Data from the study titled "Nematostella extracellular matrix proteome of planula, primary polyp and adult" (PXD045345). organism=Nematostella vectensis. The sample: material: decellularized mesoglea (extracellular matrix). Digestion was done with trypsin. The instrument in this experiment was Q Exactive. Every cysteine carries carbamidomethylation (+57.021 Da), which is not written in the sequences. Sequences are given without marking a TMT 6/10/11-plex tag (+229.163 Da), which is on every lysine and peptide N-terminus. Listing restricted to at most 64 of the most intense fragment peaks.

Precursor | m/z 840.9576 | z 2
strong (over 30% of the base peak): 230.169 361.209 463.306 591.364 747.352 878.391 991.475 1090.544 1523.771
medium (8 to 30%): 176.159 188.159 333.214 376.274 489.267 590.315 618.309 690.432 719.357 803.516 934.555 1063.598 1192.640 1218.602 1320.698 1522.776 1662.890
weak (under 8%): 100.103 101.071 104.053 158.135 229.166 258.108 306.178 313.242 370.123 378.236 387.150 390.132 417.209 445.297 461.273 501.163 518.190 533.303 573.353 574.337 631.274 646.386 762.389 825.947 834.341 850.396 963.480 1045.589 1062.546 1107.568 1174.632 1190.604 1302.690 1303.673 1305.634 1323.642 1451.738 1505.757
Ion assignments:
| m/z | ion |
|---|---|
| 376.274 | y_1 +K |
| 463.306 | y_2 +S |
| 591.364 | y_3 +Q |
| 690.432 | y_4 +V |
| 803.516 | y_5 +L |
| 934.555 | y_6 +M |
| 1063.598 | y_7 +E |
| 1192.640 | y_8 +E |
| 1320.698 | y_9 +Q |
| 361.209 | b_1 +M |
| 489.267 | b_2 +Q |
| 618.309 | b_3 +E |
| 747.352 | b_4 +E |
| 878.391 | b_5 +M |
| 991.475 | b_6 +L |
| 1090.544 | b_7 +V |
| 1218.602 | b_8 +Q |
| 1305.634 | b_9 +S |
| 445.297 | y_2-H2O |
| 573.353 | y_3-H2O |
| 574.337 | y_3-NH3 |
| 1045.589 | y_7-H2O |
| 1174.632 | y_8-H2O |
| 1302.690 | y_9-H2O |
| 1303.673 | y_9-NH3 |
| 333.214 | a_1 |
| 461.273 | a_2 |
| 590.315 | a_3 |
| 719.357 | a_4 |
| 850.396 | a_5 |
| 963.480 | a_6 |
| 1062.546 | a_7 |
| 1190.604 | a_8 |
| 258.108 | int. QE |
| 387.150 | int. QEE |
| 390.132 | int. EEM |
| 518.190 | int. QEEM |
| 101.071 | immonium Q |
| 104.053 | immonium M |
| 230.169 | intact tag |
Likeliest peptide: MQEEMLVQSK
Estimated confidence: confident, 99%
Chemical formula: C66[13C]8H127N15[15N]2O22S2; Mass error: +0.9 ppm; Bonds covered: 9 of 9; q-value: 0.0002; Observed mass: 1679.901 Da; Order not fixed by the main ion series: none